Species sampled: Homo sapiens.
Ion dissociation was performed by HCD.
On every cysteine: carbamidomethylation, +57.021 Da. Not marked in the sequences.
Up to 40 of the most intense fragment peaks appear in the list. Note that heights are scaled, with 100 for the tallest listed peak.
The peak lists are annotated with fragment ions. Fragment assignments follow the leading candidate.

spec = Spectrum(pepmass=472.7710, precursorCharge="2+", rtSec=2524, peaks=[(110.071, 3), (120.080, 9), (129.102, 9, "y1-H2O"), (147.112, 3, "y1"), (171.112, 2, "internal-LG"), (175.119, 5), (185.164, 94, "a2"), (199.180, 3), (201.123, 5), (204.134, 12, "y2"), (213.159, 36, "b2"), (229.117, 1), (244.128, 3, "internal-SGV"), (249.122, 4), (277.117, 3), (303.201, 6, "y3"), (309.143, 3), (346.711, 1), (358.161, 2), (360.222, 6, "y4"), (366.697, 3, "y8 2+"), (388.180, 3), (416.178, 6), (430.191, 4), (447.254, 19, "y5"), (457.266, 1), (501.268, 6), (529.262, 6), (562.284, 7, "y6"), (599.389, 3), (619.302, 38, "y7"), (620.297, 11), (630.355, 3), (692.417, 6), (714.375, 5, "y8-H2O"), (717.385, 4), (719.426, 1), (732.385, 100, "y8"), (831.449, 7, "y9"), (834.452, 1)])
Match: LVLGDSGVGK
P(correct): 99%
Alternatives: -
Monoisotopic mass: 943.5338 Da
Error: -6.8 ppm
Intensity explained: 79%
Bonds covered: 9 of 9
Source protein: Rab-like protein 3 (RABL3, Q5HYI8)
Residues: 10-19
Organism: Homo sapiens
Precursor neutral mass: 943.527 Da
Residues whose order the peaks leave open: none